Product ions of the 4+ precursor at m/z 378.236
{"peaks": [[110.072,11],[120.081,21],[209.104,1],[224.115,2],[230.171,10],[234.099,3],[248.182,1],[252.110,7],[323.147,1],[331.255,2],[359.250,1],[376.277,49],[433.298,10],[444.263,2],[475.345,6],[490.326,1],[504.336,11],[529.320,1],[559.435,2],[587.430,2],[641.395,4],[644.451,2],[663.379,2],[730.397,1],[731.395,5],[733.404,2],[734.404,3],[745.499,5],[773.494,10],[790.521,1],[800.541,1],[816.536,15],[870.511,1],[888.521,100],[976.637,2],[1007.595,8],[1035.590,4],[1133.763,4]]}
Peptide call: [TMT6plex]-K[TMT6plex]GEDFVK[TMT6plex]
Estimated probability: 0.99
Calculated mass: 1508.9171 Da
Intensity explained: 70%
Cleavages seen: 6 of 6
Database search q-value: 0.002
Residues whose order the peaks leave open: none
Peak assignments: 376.277 (y1); 475.345 (y2); 587.430 (b1); 644.451 (b2); 773.494 (b3); 888.521 (b4); 1035.590 (b5); 359.250 (y1-NH3); 870.511 (b4-H2O); 559.435 (a1); 745.499 (a3); 1007.595 (a5); 120.081 (imm. F); 230.171 (cleaved tag)

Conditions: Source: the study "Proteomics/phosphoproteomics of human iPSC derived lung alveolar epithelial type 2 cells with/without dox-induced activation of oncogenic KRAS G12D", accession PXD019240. Species: Homo sapiens. Recorded for this sample: strain: iPSC line with NKX2-1 GFP and SFTPC tdTomato reporters; material: iPSC-derived alveolar epithelial type 2 cells; genotype: doxycycline-inducible KRAS G12D in AAVS1; extract: whole proteome; tmt mix: doxycycline vs vehicle. Digest: trypsin. The instrument was Q Exactive HF-X. Fragment peaks have been charge-reduced to 1+ wherever their charge could be determined.